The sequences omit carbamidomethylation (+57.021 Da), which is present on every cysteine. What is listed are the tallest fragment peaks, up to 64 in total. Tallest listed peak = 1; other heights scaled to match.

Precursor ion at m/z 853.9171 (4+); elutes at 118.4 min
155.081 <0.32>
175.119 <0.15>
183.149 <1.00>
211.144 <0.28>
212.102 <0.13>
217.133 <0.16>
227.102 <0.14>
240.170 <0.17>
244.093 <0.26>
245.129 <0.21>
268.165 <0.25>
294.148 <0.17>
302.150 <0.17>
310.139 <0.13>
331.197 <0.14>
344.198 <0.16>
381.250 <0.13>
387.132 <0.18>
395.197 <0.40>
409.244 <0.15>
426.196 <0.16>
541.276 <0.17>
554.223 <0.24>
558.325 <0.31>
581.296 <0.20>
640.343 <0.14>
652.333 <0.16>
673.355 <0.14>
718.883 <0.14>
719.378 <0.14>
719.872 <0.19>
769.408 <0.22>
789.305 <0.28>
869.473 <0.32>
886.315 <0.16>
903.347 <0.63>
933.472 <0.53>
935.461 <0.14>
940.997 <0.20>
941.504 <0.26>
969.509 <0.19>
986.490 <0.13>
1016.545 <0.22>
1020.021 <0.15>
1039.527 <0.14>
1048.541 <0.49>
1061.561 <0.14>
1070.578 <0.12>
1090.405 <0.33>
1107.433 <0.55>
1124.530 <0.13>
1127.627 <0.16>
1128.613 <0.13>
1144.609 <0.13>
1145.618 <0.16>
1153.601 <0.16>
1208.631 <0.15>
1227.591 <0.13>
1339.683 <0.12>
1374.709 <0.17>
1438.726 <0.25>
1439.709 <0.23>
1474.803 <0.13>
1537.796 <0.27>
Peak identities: 294.15 (y2 +M(ox)K), 395.20 (y3 +T), 933.47 (y8), 1061.56 (y9 +K), 1208.63 (y10 +F), 1438.73 (y12 +TE), 719.87 (y12 2+), 1537.80 (y13 +V), 769.41 (y13 2+), 941.00 (y16 2+ +PFV), 969.51 (y17 2+ +G), 1020.02 (y18 2+ +T), 1048.54 (y19 2+ +G), 1153.60 (y21 2+ +PI), 789.31 (b7), 903.35 (b8 +N), 1107.43 (b10 +FG), 331.20 (y3-CH4SO), 869.47 (y8-CH4SO), 1016.55 (y19-CH4SO 2+), 1039.53 (y19-H2O 2+), 1144.61 (y21-H2O 2+), 886.32 (b8-NH3), 1090.41 (b10-NH3), 155.08 (int. GP), 183.15 (int. PI-CO), 211.14 (int. PI), 212.10 (int. PN), 217.13 (int. PF-CO), 227.10 (int. PE), 244.09 (int. EN), 245.13 (int. PF), 268.17 (int. GPI), 302.15 (int. FGP), 344.20 (int. PFV), 387.13 (int. PEC), 426.20 (int. PNDV), 673.36 (int. PFVVTE), 941.50 (y16 2+ 13C)
Possible peptides:
1. APECTTENFGPIGTGPFVVTEFKPNDVITM(ox)K - probable
Theoretical neutral mass: 3411.6367 Da; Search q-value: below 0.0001; Protein: Peptide/opine/nickel uptake family ABC transporter, periplasmic substrate-binding protein (SPO2814, Q5LPN4); Taxon: Ruegeria pomeroyi; Neutral mass: 3411.639 Da; Residues the ladder does not order: A1-E7, F9-G10, P11-I12, P16-V18, T20-E21, P24-I28, M30-K31

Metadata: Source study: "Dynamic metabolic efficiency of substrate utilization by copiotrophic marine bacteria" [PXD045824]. Species in the dataset: Alteromonas macleodii and Ruegeria pomeroyi DSS-3. Experimental condition: strain: DSS-3; material: cells; medium: acetate. The peptides result from digestion with trypsin. Run on Orbitrap Fusion.